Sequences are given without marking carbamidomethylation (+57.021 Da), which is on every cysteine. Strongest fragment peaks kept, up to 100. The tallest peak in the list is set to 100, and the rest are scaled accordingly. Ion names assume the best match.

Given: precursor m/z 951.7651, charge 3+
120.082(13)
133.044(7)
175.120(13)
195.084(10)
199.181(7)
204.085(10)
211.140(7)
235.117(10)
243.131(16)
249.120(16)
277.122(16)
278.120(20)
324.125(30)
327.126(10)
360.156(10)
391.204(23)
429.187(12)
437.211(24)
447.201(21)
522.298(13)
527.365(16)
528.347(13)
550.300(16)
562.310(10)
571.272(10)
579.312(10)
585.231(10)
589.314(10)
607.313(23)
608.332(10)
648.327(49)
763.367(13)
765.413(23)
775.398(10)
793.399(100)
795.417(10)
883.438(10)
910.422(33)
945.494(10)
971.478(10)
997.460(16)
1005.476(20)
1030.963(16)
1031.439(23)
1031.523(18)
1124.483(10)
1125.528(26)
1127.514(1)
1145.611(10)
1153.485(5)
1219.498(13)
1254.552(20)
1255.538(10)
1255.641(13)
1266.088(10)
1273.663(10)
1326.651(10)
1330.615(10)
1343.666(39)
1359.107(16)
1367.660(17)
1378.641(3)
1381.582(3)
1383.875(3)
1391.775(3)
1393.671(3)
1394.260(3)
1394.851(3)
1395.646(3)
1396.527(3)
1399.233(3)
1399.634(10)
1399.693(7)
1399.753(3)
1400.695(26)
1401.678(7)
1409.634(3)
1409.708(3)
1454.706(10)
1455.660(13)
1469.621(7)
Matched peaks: imm. F = 120.082 | imm. C(cam) = 133.044 | y1 = 175.120 | b2 = 195.084 | b3 = 324.125 | internal-PDF = 360.156 | b4 = 437.211 | y7-NH3²⁺ = 447.201 | b5 = 550.300 | b6-H2O = 589.314 | b6 = 607.313 | y5 = 648.327 | y6 = 763.367 | b7-H2O = 775.398 | b7 = 793.399 | y7 = 910.422 | y8 = 997.460 | b9 = 1005.476 | y17²⁺ = 1030.963 | y9 = 1125.528 | y10 = 1254.552 | y11 = 1367.660 | b12-H2O = 1381.582 | b12 = 1399.634
Putative peptide: HGEILGWPDFSCSLEQSFDKETDR - secure
Modified residues: only the fixed ones
Formula: C124H181N33O43S
Calculated monoisotopic mass: 2852.2712 Da
Precursor mass error: +0.8 ppm
Backbone bonds with an ion: 16 of 23
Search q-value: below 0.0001

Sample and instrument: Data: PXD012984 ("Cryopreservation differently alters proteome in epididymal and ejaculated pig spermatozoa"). The origin of the sample is Sus scrofa domesticus. Sample details: material: spermatozoa. Protein cleavage by trypsin. Instrument of acquisition: TripleTOF 5600.